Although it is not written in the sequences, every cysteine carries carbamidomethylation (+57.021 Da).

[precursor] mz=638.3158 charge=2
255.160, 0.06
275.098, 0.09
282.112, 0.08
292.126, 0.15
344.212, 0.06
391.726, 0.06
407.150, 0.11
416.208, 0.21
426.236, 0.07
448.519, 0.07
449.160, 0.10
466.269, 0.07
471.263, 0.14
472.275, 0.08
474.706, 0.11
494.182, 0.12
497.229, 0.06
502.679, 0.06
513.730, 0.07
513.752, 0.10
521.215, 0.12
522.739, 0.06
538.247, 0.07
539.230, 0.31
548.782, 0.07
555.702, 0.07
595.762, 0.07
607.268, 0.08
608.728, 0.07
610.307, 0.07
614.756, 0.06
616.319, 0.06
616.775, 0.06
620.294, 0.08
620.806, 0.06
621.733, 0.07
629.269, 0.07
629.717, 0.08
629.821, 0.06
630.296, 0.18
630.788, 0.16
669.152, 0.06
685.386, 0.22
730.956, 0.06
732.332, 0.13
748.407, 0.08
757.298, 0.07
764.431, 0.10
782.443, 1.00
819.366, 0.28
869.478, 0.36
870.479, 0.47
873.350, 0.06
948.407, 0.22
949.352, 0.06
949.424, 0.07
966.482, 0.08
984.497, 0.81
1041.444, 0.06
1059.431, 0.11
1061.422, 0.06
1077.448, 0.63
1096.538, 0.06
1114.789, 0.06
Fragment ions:
471.263  y4
685.386  y6 +TL
782.443  y7 +P
391.726  y7²⁺
869.478  y8 +S
984.497  y9 +D
292.126  b2 +YQ
407.150  b3 +D
494.182  b4 +S
764.431  y7-H2O
426.236  y8-H2O²⁺
966.482  y9-H2O
275.098  b2-NH3
Possible peptides:
1) YQDSPTLQAPR (99%)
PTMs: none; Formula: C55H86N16O19; Share of listed intensity explained: 37%; Precursor neutral mass: 1274.617 Da; Termini: one end was not made by the enzyme

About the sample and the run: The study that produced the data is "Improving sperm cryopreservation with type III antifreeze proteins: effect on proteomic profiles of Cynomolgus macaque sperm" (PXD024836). Experimental condition: organism: Macaca fascicularis; material: sperm. Digestion enzyme: trypsin. Data acquired on timsTOF Pro.